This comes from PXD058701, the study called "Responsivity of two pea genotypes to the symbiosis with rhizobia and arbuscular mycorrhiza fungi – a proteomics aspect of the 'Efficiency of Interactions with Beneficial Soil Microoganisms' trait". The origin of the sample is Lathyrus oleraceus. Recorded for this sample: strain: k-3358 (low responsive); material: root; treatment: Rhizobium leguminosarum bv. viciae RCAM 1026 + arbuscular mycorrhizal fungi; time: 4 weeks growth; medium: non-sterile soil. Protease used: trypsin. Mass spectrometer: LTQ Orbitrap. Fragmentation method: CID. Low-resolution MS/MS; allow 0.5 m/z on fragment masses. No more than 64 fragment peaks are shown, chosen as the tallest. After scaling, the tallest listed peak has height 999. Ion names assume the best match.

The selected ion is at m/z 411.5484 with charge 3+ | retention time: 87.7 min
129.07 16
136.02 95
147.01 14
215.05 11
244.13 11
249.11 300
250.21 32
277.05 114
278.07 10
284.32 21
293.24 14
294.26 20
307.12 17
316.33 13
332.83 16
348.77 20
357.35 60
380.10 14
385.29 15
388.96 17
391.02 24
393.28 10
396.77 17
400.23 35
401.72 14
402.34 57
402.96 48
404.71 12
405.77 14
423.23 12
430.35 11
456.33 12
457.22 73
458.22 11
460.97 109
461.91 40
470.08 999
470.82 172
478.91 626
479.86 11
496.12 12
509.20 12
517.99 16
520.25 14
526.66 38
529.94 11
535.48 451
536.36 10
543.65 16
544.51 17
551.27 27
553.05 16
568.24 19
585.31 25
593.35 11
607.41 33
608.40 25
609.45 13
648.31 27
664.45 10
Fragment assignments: 457.22 y3, 585.31 y4, 478.91 y7^2, 535.48 y8^2, 648.31 b5, 470.08 b7^2, 249.11 a2, 277.05 b2 or y6^3, 136.02 imm. Y, 458.22 y3 13C
Possible sequences:
1. YLQDKQYFK, almost certain
Mods: none; Theoretical neutral mass: 1231.6237 Da; Bonds covered: 5 of 8; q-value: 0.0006; Species: Pisum sativum; Neutral mass: 1231.623 Da; Order taken from the database: Q3-K5, F8-K9